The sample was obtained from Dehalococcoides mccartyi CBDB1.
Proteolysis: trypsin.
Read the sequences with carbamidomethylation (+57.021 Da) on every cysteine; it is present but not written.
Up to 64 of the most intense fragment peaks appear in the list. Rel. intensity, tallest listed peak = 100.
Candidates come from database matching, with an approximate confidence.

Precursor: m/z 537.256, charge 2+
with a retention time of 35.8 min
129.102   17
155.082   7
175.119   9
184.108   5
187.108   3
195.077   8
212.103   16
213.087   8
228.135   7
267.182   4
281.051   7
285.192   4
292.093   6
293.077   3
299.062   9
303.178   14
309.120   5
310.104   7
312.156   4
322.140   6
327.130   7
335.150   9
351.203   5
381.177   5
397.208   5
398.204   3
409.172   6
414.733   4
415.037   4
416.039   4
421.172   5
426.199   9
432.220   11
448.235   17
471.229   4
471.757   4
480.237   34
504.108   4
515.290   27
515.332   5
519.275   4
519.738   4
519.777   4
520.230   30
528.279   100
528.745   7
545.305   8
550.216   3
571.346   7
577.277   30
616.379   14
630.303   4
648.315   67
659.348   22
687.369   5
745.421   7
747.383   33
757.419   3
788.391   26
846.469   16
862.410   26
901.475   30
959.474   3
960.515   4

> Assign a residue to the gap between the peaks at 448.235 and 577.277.
The interval measures 129.042 and matches glutamate (E), residue mass 129.043.

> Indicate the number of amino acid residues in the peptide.
9 residues long.

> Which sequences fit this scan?
NPDVAELCR
Match confidence: near certain

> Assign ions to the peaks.
175.119 (y1); 184.108 (a2); 195.077 (b2-NH3); 212.103 (b2); 309.120 (b3-H2O); 310.104 (b3-NH3); 312.156 (PDV internal); 327.130 (b3); 335.150 (y2); 398.204 (a4); 409.172 (b4-NH3); 426.199 (b4); 448.235 (y3); 471.229 (y8-H2O 2+); 480.237 (y8 2+); 528.745 (precursor-NH3 2+); 577.277 (y4); 630.303 (y5-H2O); 648.315 (y5); 747.383 (y6); 862.410 (y7)
Likely co-fragmented peptide: LNTETGAVLR (2+), giving 228.135 (b2); 515.332 (y5); 616.379 (y6); 745.421 (y7); 846.469 (y8); 960.515 (y9)